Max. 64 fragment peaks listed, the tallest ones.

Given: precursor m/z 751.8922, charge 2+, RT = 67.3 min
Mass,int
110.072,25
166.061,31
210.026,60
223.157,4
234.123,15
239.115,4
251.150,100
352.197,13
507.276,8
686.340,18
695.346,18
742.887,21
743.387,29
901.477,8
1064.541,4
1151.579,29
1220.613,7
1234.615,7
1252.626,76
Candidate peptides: {"IHTSYQQAVAATGR": "90%"}
Modified residues: none | Calculated monoisotopic mass: 1501.7637 Da | Error: +4.1 ppm | Explained intensity: 75% | Cleavages seen: 5 of 13 | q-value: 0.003 | Source protein: DNA polymerase I (polA, Q88RK6) | Position in protein: 642-655 | Protein's organism: Pseudomonas putida | Observed mass: 1501.770 Da
Identified fragments:
- H immonium, 110.072
- a2, 223.157
- internal HT, 239.115
- b2, 251.150
- b3, 352.197
- y13-H2O(2+), 686.340
- y13(2+), 695.346
- prec-H2O(2+), 742.887
- prec-H2O(2+)+i, 743.387
- y9, 901.477
- y10, 1064.541
- y11, 1151.579
- y12-H2O, 1234.615
- y12, 1252.626

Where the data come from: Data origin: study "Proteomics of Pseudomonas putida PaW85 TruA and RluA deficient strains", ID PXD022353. The analysed material came from Pseudomonas putida KT2440. Sample details: strain: PaW85 (KT2440 isogenic); material: whole cells; genotype: rluA deletion; medium: M9 glucose + casamino acids; time: mid-log phase. The digesting enzyme was trypsin. The data come from LTQ Orbitrap XL.